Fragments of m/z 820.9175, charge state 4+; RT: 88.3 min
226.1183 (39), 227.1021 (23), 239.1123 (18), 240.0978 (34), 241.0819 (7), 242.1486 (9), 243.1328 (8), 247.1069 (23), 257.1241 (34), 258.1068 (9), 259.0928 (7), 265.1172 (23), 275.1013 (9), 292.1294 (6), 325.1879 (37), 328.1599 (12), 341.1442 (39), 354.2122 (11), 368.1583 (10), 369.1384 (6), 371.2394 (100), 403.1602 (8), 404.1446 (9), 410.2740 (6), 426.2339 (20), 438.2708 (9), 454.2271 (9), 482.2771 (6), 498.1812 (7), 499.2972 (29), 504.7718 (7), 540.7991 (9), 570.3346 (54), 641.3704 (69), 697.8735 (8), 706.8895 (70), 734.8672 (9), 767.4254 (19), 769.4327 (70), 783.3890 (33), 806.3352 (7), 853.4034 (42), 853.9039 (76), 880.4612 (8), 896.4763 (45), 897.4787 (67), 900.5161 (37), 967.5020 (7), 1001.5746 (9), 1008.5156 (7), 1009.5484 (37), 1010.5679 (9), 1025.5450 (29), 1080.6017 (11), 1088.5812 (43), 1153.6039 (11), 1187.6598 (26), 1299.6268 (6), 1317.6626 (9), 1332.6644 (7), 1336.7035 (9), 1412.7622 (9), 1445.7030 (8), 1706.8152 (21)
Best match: GPLGLTDLELAQQLQQEEYQQQQAAQPVR as its M+1 isotope [moderate, 70%]; or GPLGLTDLELAQQLQ[Deamidated]QEEYQQQQAAQPVR [very low, 5%]; or GPLGLTDLELAQQLQQ[Deamidated]EEYQQQQAAQPVR [very low, 5%]
Protein match: Ubiquitin carboxyl-terminal hydrolase MINDY-1 (MINDY1, Q8N5J2)
Precursor neutral mass: 3279.641 Da (M+1 peak)
Fragment annotation, assuming the first: 226.1183 int QP, 240.0978 int QE-H2O, 241.0819 int EE-H2O, 242.1486 int QL, 243.1328 int LE, 257.1241 int QQ, 258.1068 int QE, 259.0928 int EE, 292.1294 int YQ, 325.1879 b4, 328.1599 int AQQ, 354.2122 y3-NH3, 371.2394 y3, 410.2740 a5, 438.2708 b5, 482.2771 y4-NH3, 499.2972 y4, 504.7718 y9-NH3++, 570.3346 y5, 641.3704 y6, 767.4254 b8, 769.4327 y7, 880.4612 y8-NH3, 896.4763 b9, 897.4787 y8, 1008.5156 y9-NH3, 1009.5484 b10, 1025.5450 y9, 1080.6017 b11, 1153.6039 y10, 1299.6268 y11-NH3, 1336.7035 b13, 1445.7030 y12

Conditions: The sample derives from Homo sapiens. Experimental condition: clinical group: rheumatoid arthritis; material: CD56+ NK cells; method: LC-MS/MS Q Exactive. The peptides come from proteins digested with trypsin. Fragmentation used: HCD.